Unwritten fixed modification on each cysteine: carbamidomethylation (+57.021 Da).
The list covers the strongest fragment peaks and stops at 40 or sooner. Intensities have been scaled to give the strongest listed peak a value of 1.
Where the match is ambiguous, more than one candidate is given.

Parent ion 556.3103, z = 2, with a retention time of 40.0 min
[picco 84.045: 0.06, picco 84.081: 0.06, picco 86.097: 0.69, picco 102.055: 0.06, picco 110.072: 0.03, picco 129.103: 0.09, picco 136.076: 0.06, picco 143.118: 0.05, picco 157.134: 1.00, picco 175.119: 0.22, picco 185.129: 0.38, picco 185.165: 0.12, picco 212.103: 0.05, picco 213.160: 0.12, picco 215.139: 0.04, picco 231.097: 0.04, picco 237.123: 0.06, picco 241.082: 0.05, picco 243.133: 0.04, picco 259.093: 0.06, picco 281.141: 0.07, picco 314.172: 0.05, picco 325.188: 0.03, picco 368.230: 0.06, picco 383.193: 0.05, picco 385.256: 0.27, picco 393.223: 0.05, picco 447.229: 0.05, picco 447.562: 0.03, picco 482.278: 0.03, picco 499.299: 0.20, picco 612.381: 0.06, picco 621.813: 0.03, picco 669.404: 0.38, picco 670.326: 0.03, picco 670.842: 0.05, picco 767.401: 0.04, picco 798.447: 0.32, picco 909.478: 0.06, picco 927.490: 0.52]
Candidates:
#1 AIEEGLNPIR (prob. 99%)
PTMs: none | Elemental formula: C48H82N14O16 | Calculated monoisotopic mass: 1110.6033 Da | Precursor error: +2.4 ppm | Explained intensity: 82% | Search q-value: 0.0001
Interpreted peaks:
y1: 175.119
y3: 385.256
y4: 499.299
y5: 612.381
y6: 669.404
y7: 798.447
y8: 927.490
b2: 185.129
b3: 314.172
y3-NH3: 368.230
y8-H2O: 909.478
a2: 157.134
int(NP): 212.103
int(IE-CO): 215.139
int(EE-CO): 231.097
int(EE-H2O): 241.082
int(IE): 243.133
int(EE): 259.093
int(LNP): 325.188
imm E-H2O: 84.045
imm L/I: 86.097
imm E: 102.055

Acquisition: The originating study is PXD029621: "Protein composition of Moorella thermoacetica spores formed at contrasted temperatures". The sample was taken from Moorella thermoacetica ATCC 39073. Conditions of this sample: strain: ATCC 39073; material: spores; treatment: sporulation at 55 °C; medium: meat liver agar; extract: total spore protein extract. Enzyme: trypsin. Instrument and fragmentation method: Exactive Plus, HCD.